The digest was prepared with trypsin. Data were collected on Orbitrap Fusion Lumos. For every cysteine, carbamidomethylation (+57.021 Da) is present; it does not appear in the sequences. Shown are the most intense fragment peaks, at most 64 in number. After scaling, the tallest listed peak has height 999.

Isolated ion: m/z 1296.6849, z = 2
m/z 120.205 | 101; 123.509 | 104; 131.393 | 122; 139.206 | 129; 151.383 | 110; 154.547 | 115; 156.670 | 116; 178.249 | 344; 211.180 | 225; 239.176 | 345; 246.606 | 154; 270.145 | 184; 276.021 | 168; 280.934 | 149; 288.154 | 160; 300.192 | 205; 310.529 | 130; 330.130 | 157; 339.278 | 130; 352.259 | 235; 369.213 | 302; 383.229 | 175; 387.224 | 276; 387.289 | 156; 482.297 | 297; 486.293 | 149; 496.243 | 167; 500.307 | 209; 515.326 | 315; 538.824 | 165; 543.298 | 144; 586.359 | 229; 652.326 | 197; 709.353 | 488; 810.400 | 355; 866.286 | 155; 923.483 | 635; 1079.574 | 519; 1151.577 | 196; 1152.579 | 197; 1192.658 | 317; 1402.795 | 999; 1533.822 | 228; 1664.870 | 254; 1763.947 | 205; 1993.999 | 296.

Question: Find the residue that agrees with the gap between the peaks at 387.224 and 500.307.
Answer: The gap amounts to 113.083; the matching residue is leucine or isoleucine (L/I) at residue mass 113.084.

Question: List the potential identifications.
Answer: {"IVSSLVDDVMMPIIGVLTGGVDFSK": "99%"}

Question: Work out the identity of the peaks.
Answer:
496.24	y4
652.33	y6
709.35	y7
810.40	y8
923.48	y9
1079.57	y11
1192.66	y12
1402.80	y14
1664.87	y16
1763.95	y17
1994.00	y19
300.19	b3
387.22	b4
500.31	b5
369.21	b4-H2O
482.30	b5-H2O
270.15	SSL-H2O internal
288.15	SSL internal
330.13	VDD internal

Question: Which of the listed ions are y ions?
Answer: y4, y6, y7, y8, y9, y11, y12, y14, y16, y17 and y19.

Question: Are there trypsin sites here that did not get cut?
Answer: Missed sites: 0.